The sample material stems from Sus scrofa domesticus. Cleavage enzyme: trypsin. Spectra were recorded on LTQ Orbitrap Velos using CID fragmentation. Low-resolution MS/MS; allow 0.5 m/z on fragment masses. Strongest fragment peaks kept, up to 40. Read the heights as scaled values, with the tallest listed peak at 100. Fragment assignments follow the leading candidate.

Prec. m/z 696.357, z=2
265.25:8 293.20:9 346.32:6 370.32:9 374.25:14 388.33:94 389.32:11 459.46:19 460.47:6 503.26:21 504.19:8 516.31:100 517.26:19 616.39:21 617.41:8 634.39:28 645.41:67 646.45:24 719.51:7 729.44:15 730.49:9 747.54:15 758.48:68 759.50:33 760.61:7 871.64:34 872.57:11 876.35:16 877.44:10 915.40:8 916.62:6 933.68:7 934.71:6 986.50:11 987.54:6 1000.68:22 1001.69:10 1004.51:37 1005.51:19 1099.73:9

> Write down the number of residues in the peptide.
13 residues.

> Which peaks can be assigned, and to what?
a2 at 265.25; b2 at 293.20; y4-H2O at 370.32; b3-H2O at 374.25; y4 at 388.33; y4 iso1 at 389.32; y5 at 459.46; y5 iso1 at 460.47; b4-H2O at 503.26; b4-H2O iso1 at 504.19; y6 at 516.31; y6 iso1 at 517.26; b5-H2O at 616.39; b5-H2O iso1 at 617.41; b5 at 634.39; y7 at 645.41; y7 iso1 at 646.45; a6 at 719.51; b6-H2O at 729.44; b6-H2O iso1 at 730.49; b6 at 747.54; y8 at 758.48; y8 iso1 at 759.50; y9 at 871.64; y9 iso1 at 872.57; b7 at 876.35; b7 iso1 at 877.44; b8-H2O at 915.40; b8 at 933.68; b9-H2O at 986.50; b9-H2O iso1 at 987.54; y10 at 1000.68; y10 iso1 at 1001.69; b9 at 1004.51; b9 iso1 at 1005.51; y11 at 1099.73

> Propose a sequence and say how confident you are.
1. EYVEILEGAPGSK - near certain

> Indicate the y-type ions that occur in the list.
y4, y5, y6, y7, y8, y9, y10 and y11.

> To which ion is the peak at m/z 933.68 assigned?
The peak at m/z 933.68 belongs to b8, i.e. the first 8 residues (EYVEILEG), charge 1+.